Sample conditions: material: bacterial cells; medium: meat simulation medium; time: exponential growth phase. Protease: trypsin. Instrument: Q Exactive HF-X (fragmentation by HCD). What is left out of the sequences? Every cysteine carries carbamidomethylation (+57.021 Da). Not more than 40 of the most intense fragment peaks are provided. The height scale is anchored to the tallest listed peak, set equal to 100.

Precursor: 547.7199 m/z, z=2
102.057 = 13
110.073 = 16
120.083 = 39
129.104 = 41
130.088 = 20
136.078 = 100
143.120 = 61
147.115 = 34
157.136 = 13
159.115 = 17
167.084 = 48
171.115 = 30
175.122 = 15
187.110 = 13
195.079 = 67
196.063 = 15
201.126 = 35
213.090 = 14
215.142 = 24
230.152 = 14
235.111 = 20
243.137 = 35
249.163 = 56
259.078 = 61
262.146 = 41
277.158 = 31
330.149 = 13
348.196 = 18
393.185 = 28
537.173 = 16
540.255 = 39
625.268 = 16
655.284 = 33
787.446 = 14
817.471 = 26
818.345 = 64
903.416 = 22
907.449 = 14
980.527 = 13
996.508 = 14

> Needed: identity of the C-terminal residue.
Lysine, i.e. K.

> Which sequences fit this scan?
#1 EM(ox)YDFMDK (99%)

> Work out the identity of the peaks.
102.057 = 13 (a1)
110.073 = 16 (none)
120.083 = 39 (imm(F))
129.104 = 41 (y1-18)
130.088 = 20 (y1-17)
136.078 = 100 (imm(Y))
143.120 = 61 (none)
147.115 = 34 (y1)
157.136 = 13 (none)
159.115 = 17 (none)
167.084 = 48 (none)
171.115 = 30 (none)
175.122 = 15 (none)
187.110 = 13 (none)
195.079 = 67 (none)
196.063 = 15 (none)
201.126 = 35 (none)
213.090 = 14 (b2-64)
215.142 = 24 (none)
230.152 = 14 (none)
235.111 = 20 (none)
243.137 = 35 (none)
249.163 = 56 (none)
259.078 = 61 (b2-18)
262.146 = 41 (y2)
277.158 = 31 (none)
330.149 = 13 (none)
348.196 = 18 (none)
393.185 = 28 (y3)
537.173 = 16 (b4-18)
540.255 = 39 (y4)
625.268 = 16 (none)
655.284 = 33 (y5)
787.446 = 14 (none)
817.471 = 26 (none)
818.345 = 64 (y6)
903.416 = 22 (none)
907.449 = 14 (none)
980.527 = 13 (none)
996.508 = 14 (none)